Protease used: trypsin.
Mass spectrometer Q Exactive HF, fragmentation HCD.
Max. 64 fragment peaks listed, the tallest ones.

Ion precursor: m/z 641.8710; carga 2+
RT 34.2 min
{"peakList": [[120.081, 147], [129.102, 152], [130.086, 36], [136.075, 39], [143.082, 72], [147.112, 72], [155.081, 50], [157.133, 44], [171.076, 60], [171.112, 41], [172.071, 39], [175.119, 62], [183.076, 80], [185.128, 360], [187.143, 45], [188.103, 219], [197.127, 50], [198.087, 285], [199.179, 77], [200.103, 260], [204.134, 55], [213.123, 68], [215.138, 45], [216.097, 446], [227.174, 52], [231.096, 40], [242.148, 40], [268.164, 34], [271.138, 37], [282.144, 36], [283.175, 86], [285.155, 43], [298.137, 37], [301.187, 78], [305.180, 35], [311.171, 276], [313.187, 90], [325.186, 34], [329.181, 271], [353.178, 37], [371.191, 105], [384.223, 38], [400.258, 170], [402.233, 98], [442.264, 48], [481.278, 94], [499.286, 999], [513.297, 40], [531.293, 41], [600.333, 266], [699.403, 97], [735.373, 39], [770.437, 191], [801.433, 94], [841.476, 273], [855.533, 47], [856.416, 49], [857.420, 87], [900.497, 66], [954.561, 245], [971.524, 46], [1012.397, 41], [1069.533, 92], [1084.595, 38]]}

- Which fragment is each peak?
  y_1-H2O	129.10
y_1-NH3	130.09
AA internal	143.08
y_1	147.11
LA-CO internal	157.13
AV internal	171.11
LA internal	185.13
TI-CO internal	187.14
a_2	188.10
TI-H2O internal	197.13
b_2-H2O	198.09
IL-CO internal	199.18
TI internal	215.14
b_2	216.10
IL internal	227.17
AAV internal	242.15
PPS internal	282.14
a_3	301.19
y_3	305.18
b_3-H2O	311.17
b_3	329.18
PPSA internal	353.18
y_4-H2O	384.22
y_4	402.23
b_4	442.26
y_5-H2O	481.28
y_5	499.29
b_5	513.30
y_6	600.33
y_7	699.40
y_8	770.44
y_9	841.48
y_10	954.56

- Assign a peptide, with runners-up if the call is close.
  NTILAAVTPPSAK (confidence 99%)

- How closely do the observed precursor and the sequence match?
  Calculated m/z 641.8719 implies an error of -1.4 ppm.

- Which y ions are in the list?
  y1, y3, y4, y5, y6, y7, y8, y9 and y10.

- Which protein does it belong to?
  Opine dehydrogenase domain-containing protein (PCOR1329_LOCUS60949, A0ABN9VVY6, Prorocentrum cordatum), residues 163 to 175.

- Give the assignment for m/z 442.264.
  m/z 442.264 is b_4: the first 4 residues (NTIL), charge 1+.